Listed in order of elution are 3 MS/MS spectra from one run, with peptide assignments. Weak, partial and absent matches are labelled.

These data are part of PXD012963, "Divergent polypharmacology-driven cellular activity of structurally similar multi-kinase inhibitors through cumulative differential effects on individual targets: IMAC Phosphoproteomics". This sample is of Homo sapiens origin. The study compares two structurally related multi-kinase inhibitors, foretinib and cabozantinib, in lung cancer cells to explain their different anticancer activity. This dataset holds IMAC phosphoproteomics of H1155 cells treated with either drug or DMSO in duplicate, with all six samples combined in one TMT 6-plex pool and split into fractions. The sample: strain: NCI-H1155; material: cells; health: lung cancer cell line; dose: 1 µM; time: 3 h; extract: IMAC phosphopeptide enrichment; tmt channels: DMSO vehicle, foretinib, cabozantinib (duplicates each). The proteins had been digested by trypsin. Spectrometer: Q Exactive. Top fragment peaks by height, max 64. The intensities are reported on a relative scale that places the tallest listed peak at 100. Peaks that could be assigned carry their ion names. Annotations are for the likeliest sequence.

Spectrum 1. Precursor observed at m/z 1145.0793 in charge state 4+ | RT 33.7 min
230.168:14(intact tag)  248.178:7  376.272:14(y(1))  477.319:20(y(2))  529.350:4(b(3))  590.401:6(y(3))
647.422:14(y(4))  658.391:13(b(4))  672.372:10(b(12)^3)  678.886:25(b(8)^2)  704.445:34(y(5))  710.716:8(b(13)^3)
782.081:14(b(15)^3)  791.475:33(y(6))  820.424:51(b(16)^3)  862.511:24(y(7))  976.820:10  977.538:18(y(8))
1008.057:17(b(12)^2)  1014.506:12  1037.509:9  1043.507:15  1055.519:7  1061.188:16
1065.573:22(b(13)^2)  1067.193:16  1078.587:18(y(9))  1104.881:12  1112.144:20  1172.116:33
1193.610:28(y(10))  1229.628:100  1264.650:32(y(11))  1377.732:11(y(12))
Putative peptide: [+229.1629]-SLVEPK[+229.1629]EDEK[+229.1629]GDDVDDPENQN[+0.9840]SALADTDASGGLTK[+229.1629], probability 0.30; [+229.1629]-SLVEPK[+229.1629]EDEK[+229.1629]GDDVDDPEN[+0.9840]QNSALADTDASGGLTK[+229.1629], probability 0.30; [+229.1629]-SLVEPK[+229.1629]EDEK[+229.1629]GDDVDDPENQNSALADTDASGGLTK[+229.1629] as its M+1 isotope, probability 0.25; [+229.1629]-SLVEPK[+229.1629]EDEK[+229.1629]GDDVDDPENQ[+0.9840]NSALADTDASGGLTK[+229.1629], probability 0.05
Deamidation and a 13C precursor both add about 1 Da.

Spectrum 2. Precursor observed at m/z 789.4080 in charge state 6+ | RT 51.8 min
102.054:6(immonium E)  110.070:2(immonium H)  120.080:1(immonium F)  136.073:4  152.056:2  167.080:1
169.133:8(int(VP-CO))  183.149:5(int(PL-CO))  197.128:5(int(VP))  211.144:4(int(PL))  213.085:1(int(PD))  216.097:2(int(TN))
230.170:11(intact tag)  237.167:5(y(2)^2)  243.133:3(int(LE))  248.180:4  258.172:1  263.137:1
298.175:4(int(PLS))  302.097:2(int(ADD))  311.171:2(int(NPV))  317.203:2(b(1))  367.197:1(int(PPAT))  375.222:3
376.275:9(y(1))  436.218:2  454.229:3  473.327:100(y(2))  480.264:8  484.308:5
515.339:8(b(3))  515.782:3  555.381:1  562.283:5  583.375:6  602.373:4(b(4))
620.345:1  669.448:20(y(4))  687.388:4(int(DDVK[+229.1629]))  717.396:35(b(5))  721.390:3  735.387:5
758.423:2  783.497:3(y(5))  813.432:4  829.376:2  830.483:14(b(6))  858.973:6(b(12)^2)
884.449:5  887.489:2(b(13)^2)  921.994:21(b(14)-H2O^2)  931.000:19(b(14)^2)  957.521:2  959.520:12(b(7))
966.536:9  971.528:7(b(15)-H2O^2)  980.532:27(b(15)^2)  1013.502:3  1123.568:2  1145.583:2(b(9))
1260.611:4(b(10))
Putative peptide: [+229.1629]-SVVSDLEADDVK[+229.1629]GSVPLSSS[+79.9663]PPATHFPDETEITNPVPK[+229.1629] as its M+2 isotope, probability 0.40; [+229.1629]-SVVSDLEADDVK[+229.1629]GSVPLSS[+79.9663]SPPATHFPDETEITNPVPK[+229.1629] as its M+2 isotope, probability 0.10; [+229.1629]-SVVSDLEADDVK[+229.1629]GSVPLS[+79.9663]SSPPATHFPDETEITNPVPK[+229.1629] as its M+2 isotope, probability 0.10; [+229.1629]-SVVSDLEADDVK[+229.1629]GSVPLSSSPPATHFPDETEIT[+79.9663]NPVPK[+229.1629] as its M+2 isotope, probability 0.10
Positional isomers that this scan does not fully resolve.

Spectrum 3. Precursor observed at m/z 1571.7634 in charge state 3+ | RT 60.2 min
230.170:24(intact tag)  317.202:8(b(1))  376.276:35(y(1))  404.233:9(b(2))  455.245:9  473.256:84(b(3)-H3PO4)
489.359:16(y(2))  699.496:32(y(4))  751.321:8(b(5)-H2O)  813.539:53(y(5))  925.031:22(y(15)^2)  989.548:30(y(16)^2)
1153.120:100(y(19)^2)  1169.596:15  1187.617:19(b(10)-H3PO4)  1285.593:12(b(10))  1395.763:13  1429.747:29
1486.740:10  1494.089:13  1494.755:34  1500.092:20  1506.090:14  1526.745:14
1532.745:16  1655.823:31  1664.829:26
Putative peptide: [+229.1629]-SSS[+79.9663]PTSSLTQPIEMPTLSSS[+79.9663]PTEERPTVGPGQQDNPLLK[+229.1629] as its M+1 isotope, probability 0.70; [+229.1629]-SSS[+79.9663]PTSSLTQPIEMPTLS[+79.9663]SSPTEERPTVGPGQQDNPLLK[+229.1629] as its M+1 isotope, probability 0.05
Positional isomers that this scan does not fully resolve.